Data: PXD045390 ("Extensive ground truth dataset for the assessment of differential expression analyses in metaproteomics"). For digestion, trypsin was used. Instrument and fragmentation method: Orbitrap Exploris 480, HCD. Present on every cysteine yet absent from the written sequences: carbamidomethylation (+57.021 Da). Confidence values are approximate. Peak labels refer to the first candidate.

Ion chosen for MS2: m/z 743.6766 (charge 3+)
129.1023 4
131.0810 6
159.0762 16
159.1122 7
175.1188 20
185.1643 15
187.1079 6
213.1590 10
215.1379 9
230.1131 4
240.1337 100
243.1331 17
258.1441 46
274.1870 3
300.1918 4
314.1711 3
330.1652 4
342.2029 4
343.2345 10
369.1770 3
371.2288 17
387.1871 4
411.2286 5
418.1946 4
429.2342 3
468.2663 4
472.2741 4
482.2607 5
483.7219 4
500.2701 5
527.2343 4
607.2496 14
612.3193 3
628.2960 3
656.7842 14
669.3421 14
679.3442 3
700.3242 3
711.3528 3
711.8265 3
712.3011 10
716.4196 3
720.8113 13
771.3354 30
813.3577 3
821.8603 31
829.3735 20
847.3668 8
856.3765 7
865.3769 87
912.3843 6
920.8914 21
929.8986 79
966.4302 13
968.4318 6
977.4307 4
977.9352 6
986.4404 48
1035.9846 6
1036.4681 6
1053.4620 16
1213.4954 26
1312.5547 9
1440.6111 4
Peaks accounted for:
* 131.0810 = a2
* 159.0762 = b2
* 159.1122 = internal-SV-CO
* 175.1188 = y1
* 185.1643 = internal-VL-CO
* 187.1079 = internal-SV
* 213.1590 = internal-VL
* 215.1379 = internal-LE-CO
* 230.1131 = internal-TQ
* 240.1337 = b3-H2O
* 243.1331 = internal-LE
* 258.1441 = b3
* 274.1870 = y2
* 300.1918 = internal-SVL
* 330.1652 = internal-LES
* 342.2029 = internal-VLE
* 343.2345 = a4
* 371.2288 = b4
* 418.1946 = internal-STTQ
* 429.2342 = internal-SVLE
* 468.2663 = y4
* 472.2741 = a5
* 482.2607 = b5-H2O
* 483.7219 = y9²⁺
* 500.2701 = b5
* 527.2343 = y10²⁺
* 607.2496 = y11²⁺
* 612.3193 = y6
* 656.7842 = y12²⁺
* 669.3421 = y7
* 712.3011 = y13-NH3²⁺
* 720.8113 = y13²⁺
* 771.3354 = y14²⁺
* 821.8603 = y15²⁺
* 829.3735 = y8
* 856.3765 = y16-H2O²⁺
* 865.3769 = y16²⁺
* 920.8914 = y17-H2O²⁺
* 929.8986 = y17²⁺
* 966.4302 = y9
* 977.4307 = y18-H2O²⁺
* 977.9352 = y18-NH3²⁺
* 986.4404 = y18²⁺
* 1053.4620 = y10
* 1213.4954 = y11
* 1312.5547 = y12
* 1440.6111 = y13
First choice: ASVLESTTQVCSHCGGSGHVR (99%)
PTMs: only the fixed ones; Explained intensity: 91%; Measured neutral mass: 2228.008 Da